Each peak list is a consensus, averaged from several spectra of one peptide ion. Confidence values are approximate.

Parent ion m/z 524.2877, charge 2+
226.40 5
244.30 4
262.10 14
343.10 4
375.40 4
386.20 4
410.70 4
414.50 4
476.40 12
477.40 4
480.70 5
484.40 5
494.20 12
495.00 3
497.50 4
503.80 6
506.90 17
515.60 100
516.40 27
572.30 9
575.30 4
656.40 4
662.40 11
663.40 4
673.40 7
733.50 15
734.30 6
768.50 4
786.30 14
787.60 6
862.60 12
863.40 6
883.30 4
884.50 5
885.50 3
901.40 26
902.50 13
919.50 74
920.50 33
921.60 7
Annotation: 244.30 = y(2)-H2O; 262.10 = y(2); 375.40 = y(3); 386.20 = b(4); 476.40 = y(4); 477.40 = y(4) isotope; 515.60 = parent-H2O 2+; 572.30 = b(6); 575.30 = y(5); 656.40 = b(7)-NH3; 662.40 = y(6); 663.40 = y(6) isotope; 673.40 = b(7); 733.50 = y(7); 768.50 = b(8)-H2O; 786.30 = b(8); 862.60 = y(8); 863.40 = y(8) isotope; 884.50 = b(9)-NH3; 901.40 = b(9); 902.50 = b(9) isotope; 919.50 = y(9); 920.50 = y(9) isotope
Match: KGEASVTIDK
Est. probability: 99%
Competing matches: none
Explained intensity: 76% | Cleavages seen: 9 of 9 | Residues the ladder does not order: none

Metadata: The sample under study is from Escherichia coli. The technique used to fragment the peptides was CID. MS2 resolution: low (0.5 m/z tolerance).